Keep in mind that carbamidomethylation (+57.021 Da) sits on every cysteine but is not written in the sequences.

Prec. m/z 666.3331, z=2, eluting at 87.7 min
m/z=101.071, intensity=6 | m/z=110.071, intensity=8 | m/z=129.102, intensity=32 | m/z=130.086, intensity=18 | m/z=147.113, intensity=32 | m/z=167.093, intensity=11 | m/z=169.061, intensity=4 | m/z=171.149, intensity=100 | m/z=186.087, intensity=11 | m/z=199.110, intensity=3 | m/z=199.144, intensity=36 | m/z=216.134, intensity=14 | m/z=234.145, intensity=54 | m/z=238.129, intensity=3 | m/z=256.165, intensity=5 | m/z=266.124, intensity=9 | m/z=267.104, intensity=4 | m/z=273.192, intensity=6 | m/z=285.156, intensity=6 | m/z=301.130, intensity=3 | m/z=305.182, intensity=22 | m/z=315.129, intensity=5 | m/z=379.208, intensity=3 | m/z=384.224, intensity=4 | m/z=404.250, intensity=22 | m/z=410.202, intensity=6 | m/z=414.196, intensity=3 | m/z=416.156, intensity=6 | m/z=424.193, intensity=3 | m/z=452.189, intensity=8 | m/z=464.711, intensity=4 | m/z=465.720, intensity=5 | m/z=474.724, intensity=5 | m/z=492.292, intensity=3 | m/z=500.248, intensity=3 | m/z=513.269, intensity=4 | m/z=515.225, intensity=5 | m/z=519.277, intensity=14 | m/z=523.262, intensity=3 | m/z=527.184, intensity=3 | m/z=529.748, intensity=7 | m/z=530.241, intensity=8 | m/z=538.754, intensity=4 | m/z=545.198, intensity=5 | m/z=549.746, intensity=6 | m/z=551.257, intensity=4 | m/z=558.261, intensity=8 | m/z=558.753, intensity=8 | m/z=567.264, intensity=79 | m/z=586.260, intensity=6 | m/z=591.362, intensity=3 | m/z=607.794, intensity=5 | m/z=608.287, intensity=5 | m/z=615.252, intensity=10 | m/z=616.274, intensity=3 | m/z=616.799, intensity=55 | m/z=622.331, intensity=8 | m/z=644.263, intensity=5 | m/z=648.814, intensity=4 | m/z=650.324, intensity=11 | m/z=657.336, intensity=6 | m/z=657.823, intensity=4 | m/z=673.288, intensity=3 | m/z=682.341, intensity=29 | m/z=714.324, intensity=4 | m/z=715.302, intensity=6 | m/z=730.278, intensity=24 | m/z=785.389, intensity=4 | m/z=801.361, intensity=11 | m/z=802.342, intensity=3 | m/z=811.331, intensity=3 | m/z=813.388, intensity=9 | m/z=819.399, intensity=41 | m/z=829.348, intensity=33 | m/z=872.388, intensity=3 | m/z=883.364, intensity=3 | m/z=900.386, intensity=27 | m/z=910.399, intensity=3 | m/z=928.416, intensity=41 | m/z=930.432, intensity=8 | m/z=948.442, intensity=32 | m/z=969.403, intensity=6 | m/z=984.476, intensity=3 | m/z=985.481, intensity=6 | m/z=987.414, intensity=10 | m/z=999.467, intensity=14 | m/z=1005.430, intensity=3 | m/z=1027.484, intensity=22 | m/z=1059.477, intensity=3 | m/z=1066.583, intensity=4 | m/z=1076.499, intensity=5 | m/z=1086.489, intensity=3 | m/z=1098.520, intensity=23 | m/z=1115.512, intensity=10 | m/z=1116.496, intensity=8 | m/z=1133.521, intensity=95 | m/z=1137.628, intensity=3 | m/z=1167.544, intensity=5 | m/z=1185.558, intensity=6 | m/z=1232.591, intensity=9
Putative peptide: VVGQEHYDVASK (confidence 99%)
Modifications: none | Error: -0.1 ppm | Explained intensity: 78% | Cleavages seen: 11 of 11 | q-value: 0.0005 | Source protein: ATP synthase subunit beta, mitochondrial (ATP2, P00830) | Location: 395-406 | Protein's organism: Saccharomyces cerevisiae | Neutral mass: 1330.652 Da | Cleavage: one end was not made by the enzyme
Labelled peaks: 101.071: immonium Q, 110.071: immonium H, 129.102: y1-H2O, 130.086: y1-NH3, 147.113: y1, 171.149: a2, 186.087: int. GQ, 199.144: b2, 216.134: y2-H2O, 234.145: y2, 256.165: b3, 285.156: int. VGQ, 301.130: int. HY, 305.182: y3, 315.129: int. GQE, 384.224: b4, 404.250: y4, 410.202: y7²⁺, 414.196: int. VGQE, 416.156: int. HYD, 452.189: int. GQEH, 464.711: b8²⁺, 465.720: y8-H2O²⁺, 474.724: y8²⁺, 513.269: b5, 515.225: int. HYDV, 519.277: y5, 529.748: y9-H2O²⁺, 530.241: y9-NH3²⁺, 538.754: y9²⁺, 545.198: int. EHYD, 558.261: y10-H2O²⁺, 558.753: y10-NH3²⁺, 567.264: y10²⁺, 607.794: y11-H2O²⁺, 608.287: y11-NH3²⁺, 616.799: y11²⁺, 622.331: a6, 650.324: b6, 657.823: precursor-NH3²⁺, 682.341: y6, 785.389: a7, 813.388: b7, 819.399: y7, 910.399: b8-H2O, 928.416: b8, 930.432: y8-H2O, 948.442: y8, 1027.484: b9, 1059.477: y9-NH3, 1076.499: y9, 1098.520: b10, 1115.512: y10-H2O, 1116.496: y10-NH3, 1133.521: y10, 1167.544: b11-H2O, 1185.558: b11, 1232.591: y11

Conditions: Organism(s): Saccharomyces cerevisiae. Mitochondria solubilised in digitonin for blue-native PAGE slices, or in Laemmli buffer for SDS-PAGE sections; in-gel tryptic digestion; nano-LC C18 reversed phase; Orbitrap Exploris 480, positive mode, data-dependent HCD MS/MS, label-free. The peptides result from digestion with trypsin. Acquisition was done on Orbitrap Exploris 480.